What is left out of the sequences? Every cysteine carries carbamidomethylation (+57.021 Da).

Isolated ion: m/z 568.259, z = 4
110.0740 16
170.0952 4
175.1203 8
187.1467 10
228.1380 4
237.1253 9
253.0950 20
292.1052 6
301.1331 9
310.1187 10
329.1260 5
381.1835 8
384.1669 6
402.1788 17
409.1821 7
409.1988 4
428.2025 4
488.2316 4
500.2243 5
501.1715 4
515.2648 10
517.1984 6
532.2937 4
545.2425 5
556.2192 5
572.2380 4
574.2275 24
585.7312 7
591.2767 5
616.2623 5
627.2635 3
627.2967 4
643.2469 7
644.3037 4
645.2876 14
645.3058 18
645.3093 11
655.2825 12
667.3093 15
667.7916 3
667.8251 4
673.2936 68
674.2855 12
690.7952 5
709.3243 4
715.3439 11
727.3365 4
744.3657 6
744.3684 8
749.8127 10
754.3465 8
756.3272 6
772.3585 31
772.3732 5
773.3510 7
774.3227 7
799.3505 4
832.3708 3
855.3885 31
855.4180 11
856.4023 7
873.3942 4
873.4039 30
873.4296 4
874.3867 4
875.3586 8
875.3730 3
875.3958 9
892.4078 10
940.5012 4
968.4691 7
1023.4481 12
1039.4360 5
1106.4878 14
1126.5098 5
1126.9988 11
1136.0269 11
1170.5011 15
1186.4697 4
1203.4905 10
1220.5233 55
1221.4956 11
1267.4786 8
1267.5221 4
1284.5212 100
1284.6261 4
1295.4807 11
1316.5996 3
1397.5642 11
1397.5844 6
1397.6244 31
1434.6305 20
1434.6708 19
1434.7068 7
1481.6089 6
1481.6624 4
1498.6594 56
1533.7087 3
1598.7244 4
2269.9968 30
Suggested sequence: TYHDGVVTINM[Oxidation]MCAESNRR
Conf.: likely, 65%
Alternatives: TYHDGVVTINMM[Oxidation]CAESNRR [unlikely, 35%]
Too few site-determining ions to place the modification firmly.
Taxon: Mus musculus
Measured neutral mass: 2269.007 Da
Ions assigned, assuming the first: [(110.0740, "imm H"), (175.1203, "y1"), (237.1253, "a2"), (253.0950, "int. HD"), (384.1669, "b3-H2O"), (402.1788, "b3"), (409.1821, "int. HDGV"), (428.2025, "b8-H2O^2"), (500.2243, "y12^3"), (515.2648, "y4-NH3"), (517.1984, "b4"), (532.2937, "y4"), (556.2192, "b5-H2O"), (574.2275, "b5"), (644.3037, "y5-NH3"), (655.2825, "b6-H2O"), (673.2936, "b6"), (690.7952, "y11-NH3^2"), (715.3439, "y6-NH3"), (744.3684, "a7"), (754.3465, "b7-H2O"), (772.3585, "b7"), (799.3505, "y13^2"), (855.3885, "b8-H2O"), (873.4039, "b8"), (874.3867, "y7-H2O"), (875.3730, "y7-NH3"), (892.4078, "y7"), (968.4691, "b9-H2O"), (1023.4481, "y8"), (1039.4360, "b18-H2O^2"), (1106.4878, "y9-CH4SO"), (1170.5011, "y9"), (1220.5233, "y10-CH4SO"), (1267.4786, "y10-NH3"), (1284.5212, "y10"), (1397.6244, "y11"), (1481.6089, "y12-NH3"), (1498.6594, "y12")]

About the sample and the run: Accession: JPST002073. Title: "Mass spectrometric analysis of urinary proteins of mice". The specimen is from Mus musculus. Recorded for this sample: material: urine. The protein sample was treated with trypsin for digestion. Acquisition instrument: TripleTOF 5600.